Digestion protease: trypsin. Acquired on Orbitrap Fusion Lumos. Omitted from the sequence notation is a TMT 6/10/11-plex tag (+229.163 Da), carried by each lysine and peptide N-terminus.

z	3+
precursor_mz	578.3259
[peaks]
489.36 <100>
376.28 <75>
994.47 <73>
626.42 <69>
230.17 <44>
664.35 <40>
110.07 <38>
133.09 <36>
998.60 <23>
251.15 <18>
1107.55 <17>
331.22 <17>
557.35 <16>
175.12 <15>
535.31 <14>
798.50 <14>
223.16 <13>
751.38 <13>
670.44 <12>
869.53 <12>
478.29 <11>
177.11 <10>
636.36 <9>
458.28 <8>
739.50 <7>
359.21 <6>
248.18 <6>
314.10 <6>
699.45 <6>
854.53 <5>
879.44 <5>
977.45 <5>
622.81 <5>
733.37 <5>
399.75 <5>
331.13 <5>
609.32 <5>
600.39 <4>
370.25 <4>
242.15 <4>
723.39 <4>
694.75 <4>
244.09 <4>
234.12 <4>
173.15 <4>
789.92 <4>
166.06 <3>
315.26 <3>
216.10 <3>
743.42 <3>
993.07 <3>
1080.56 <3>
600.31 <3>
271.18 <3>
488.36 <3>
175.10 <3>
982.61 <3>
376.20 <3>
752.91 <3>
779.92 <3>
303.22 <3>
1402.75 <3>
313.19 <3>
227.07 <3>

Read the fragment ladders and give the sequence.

Precursor m/z 578.3259, charge 3+, neutral mass 1731.956 Da.

Stepping through the y ions from the C-terminus, beginning from water plus a proton (19.018):
y1 376.28: +357.26 = K(+229.16)
y2 489.36: +113.08 = L/I
y3 626.42: +137.06 = H
y4 739.50: +113.08 = L/I
y5 854.53: +115.03 = D
y ion 1402.75: +548.22 = a gap (residues unknown)
From: last y ion; to: whole peptide (MH+); difference: 330.21 = T with the terminal +229.16

b series (read from the N-terminus; start 1.007, a proton):
b1 331.22: +330.21 = T with the terminal +229.16
b2 478.29: +147.07 = F
b3 535.31: +57.02 = G
b4 664.35: +129.04 = E
b5 751.38: +87.03 = S
b6 879.44: +128.06 = Q
b7 994.47: +115.03 = D
b8 1107.55: +113.08 = L/I
End of the b ladder to MH+ - H2O: 607.40 = a gap (residues unknown)

The match is the peptide TFGESQDLHLK. Its calculated mass is 1731.956 Da. Caveat: nothing in these steps tells L from I.

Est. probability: 99%
Fragment matches: 376.28 = y1, 489.36 = y2, 626.42 = y3, 739.50 = y4, 370.25 = y4++, 854.53 = y5, 1402.75 = y10, 331.22 = b1, 478.29 = b2, 535.31 = b3, 664.35 = b4, 751.38 = b5, 879.44 = b6, 994.47 = b7, 1107.55 = b8, 622.81 = b9++, 733.37 = b5-H2O, 303.22 = a1, 636.36 = a4, 723.39 = a5, 216.10 = int SQ, 223.16 = int LH-CO, 244.09 = int QD, 251.15 = int LH, 331.13 = int SQD, 110.07 = imm H, 230.17 = whole tag